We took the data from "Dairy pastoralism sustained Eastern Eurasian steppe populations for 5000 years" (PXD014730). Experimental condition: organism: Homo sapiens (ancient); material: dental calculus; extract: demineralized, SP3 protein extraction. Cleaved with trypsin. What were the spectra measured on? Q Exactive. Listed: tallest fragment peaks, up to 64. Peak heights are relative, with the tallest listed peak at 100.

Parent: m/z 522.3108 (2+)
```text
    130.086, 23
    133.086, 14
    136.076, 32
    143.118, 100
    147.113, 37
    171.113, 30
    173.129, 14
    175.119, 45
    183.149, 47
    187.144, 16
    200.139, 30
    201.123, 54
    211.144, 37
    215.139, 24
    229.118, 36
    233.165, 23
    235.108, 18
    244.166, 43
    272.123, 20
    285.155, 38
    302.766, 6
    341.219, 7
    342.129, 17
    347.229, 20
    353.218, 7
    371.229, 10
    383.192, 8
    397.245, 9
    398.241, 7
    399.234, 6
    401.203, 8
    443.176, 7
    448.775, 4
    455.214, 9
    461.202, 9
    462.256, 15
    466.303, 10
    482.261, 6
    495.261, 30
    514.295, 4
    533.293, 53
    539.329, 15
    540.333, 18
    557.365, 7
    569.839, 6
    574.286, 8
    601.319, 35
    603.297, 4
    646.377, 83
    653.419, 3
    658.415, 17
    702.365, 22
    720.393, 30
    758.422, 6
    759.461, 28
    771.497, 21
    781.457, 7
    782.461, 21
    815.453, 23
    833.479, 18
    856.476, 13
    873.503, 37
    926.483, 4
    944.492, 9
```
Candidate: GLNLLADTVK
Probability correct: 0.99
Alternative assignments: none found
Theoretical neutral mass: 1042.6023 Da | Error: +4.6 ppm | Intensity explained: 37% | Bonds covered: 7 of 9 | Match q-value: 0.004 | Neutral mass: 1042.607 Da | Residues the ladder does not order: G1-L2, T8-V9
Marked peaks:
143.12  a2+
646.38  y6+
533.29  y5+
285.16  b3+
147.11  y1+
873.50  y8+
171.11  b2+
759.46  y7+
130.09  y1-NH3+
347.23  y3+
462.26  y4+
856.48  y8-NH3+
371.23  y7-H2O++
401.20  internal LADT
341.22  internal LNL
398.24  b4+